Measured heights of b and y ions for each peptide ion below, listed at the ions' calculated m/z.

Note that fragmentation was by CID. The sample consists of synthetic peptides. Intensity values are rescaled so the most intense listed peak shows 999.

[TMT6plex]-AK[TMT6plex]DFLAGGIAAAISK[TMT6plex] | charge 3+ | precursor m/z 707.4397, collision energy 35
301.207 20 b1
329.736 10 b2^2+
359.737 10 y5^2+
376.276 280 y1
387.250 170 b3^2+
460.784 40 b4^2+
463.308 280 y2
508.819 70 y9^2+
517.326 110 b5^2+
544.337 30 y10^2+
552.845 140 b6^2+
576.392 260 y3
581.355 90 b7^2+
600.879 30 y11^2+
609.866 649 b8^2+
647.429 320 y4
658.465 50 b2
666.408 999 b9^2+
674.414 110 y12^2+
718.466 200 y5
731.927 20 y13^2+
737.445 400 b11^2+
772.964 500 b12^2+
773.492 410 b3
789.503 270 y6
829.506 270 b13^2+
873.022 190 b14^2+
902.587 30 y7
910.556 30 y14^2+
959.609 40 y8
1016.630 50 y9
1033.645 20 b5
1087.667 40 y10
1104.682 30 b6
1161.703 10 b7
1218.725 10 b8
1331.809 20 b9
1347.820 30 y12

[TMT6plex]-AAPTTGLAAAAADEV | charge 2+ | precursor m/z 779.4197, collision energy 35
301.207 100 b1
362.156 25 y3
372.244 300 b2
433.193 125 y4
504.230 300 y5
570.345 100 b4
575.267 250 y6
646.304 200 y7
671.393 150 b5
717.341 150 y8
728.414 75 b6
841.498 275 b7
887.447 75 y10
912.535 500 b8
983.572 600 b9
988.495 50 y11
1054.609 999 b10
1125.646 474 b11
1186.595 250 y13
1196.684 100 b12
1257.632 100 y14
1311.711 100 b13

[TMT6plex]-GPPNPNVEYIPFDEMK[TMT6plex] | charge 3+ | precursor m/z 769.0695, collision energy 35
287.192 10 b1
376.276 120 y1
498.257 490 y6^2+
507.316 50 y2
554.799 50 y7^2+
595.340 150 b4
636.359 80 y3
692.393 20 b5
700.852 50 y9^2+
750.386 370 y10^2+
751.386 609 y4
806.436 30 b6
807.408 30 y11^2+
855.934 20 y12^2+
898.454 40 y5
905.504 70 b7
995.507 999 y6
1010.008 20 y15^2+
1034.547 120 b8
1108.591 40 y7
1197.610 90 b9
1271.654 10 y8
1310.694 190 b10
1400.697 10 y9

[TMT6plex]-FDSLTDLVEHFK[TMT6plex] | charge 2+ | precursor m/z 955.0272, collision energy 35
376.276 370 y1
377.239 170 b1
492.266 519 b2
501.303 30 y6^2+
523.344 360 y2
579.298 90 b3
660.403 450 y3
692.382 210 b4
693.859 140 b10^2+
709.398 90 y10^2+
766.912 80 y11^2+
789.446 559 y4
793.429 190 b5
888.514 240 y5
908.456 999 b6
1001.598 809 y6
1021.540 240 b7
1116.625 90 y7
1120.609 290 b8
1217.673 200 y8
1249.651 370 b9
1330.757 40 y9
1386.710 150 b10
1417.789 340 y10
1532.816 170 y11
1533.779 290 b11

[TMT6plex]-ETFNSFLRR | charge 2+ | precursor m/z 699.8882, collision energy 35
331.220 50 y2
359.213 120 b1
460.260 30 b2
470.262 10 y7^2+
520.785 210 y8^2+
591.373 30 y4
607.329 30 b3
612.832 320 b8^2+
678.405 519 y5
721.372 80 b4
792.448 10 y6
808.404 40 b5
939.516 30 y7
955.472 80 b6
1040.564 130 y8
1068.556 110 b7
1224.657 999 b8

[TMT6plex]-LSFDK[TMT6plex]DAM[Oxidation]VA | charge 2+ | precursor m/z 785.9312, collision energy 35
343.254 70 b1
430.286 30 b2
525.323 40 b5^2+
577.355 20 b3
582.837 999 b6^2+
614.808 10 y9^2+
618.355 180 b7^2+
691.873 270 b8^2+
692.382 549 b4
741.407 290 b9^2+
879.481 190 y6
994.508 30 y7
1141.576 30 y8
1164.667 70 b6
1228.608 70 y9
1235.704 20 b7